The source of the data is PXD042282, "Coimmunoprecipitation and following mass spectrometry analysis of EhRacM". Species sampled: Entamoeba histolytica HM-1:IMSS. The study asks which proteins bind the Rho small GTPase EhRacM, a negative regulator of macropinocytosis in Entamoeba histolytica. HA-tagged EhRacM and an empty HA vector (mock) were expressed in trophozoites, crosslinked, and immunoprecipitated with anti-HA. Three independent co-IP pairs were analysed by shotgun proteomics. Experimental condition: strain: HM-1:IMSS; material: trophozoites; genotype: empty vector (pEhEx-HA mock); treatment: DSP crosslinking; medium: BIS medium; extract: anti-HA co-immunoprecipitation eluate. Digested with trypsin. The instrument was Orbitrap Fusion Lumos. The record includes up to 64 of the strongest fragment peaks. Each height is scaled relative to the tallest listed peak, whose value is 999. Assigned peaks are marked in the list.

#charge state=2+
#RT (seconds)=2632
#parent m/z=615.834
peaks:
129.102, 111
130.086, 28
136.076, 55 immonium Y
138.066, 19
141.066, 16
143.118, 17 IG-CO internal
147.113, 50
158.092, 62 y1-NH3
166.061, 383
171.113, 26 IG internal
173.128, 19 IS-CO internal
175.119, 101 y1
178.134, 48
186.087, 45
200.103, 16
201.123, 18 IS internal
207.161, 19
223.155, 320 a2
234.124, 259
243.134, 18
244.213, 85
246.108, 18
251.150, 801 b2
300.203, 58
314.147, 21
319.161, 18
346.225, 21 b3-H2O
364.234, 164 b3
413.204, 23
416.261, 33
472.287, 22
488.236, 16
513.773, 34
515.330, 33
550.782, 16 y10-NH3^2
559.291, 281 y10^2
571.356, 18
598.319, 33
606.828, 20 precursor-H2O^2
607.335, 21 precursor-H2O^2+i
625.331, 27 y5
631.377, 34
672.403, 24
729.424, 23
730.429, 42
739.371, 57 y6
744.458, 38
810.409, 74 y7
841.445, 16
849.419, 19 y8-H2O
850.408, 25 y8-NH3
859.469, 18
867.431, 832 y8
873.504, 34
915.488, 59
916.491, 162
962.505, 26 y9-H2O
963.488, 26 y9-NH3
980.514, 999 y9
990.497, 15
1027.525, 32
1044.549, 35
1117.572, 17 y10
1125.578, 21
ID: IHIGANSYISR [very strong]
Modified residues: none
Molecular formula: C54H87N17O16
Theoretical neutral mass: 1229.6517 Da
Intensity explained: 67%
Cleavages seen: 7 of 10
Source protein: DNA/RNA-binding protein Alba-like domain-containing protein (EHI_006070, C4M2P1)
Location: 28-38
Measured neutral mass: 1229.653 Da
Probably co-isolated: NAQGEDVVAGIR, 2+, precursor 614.82. Ions: 186.09 (b2) | 314.15 (b3) | 416.26 (y4) | 515.33 (y5) | 729.42 (y7) | 915.49 (y9)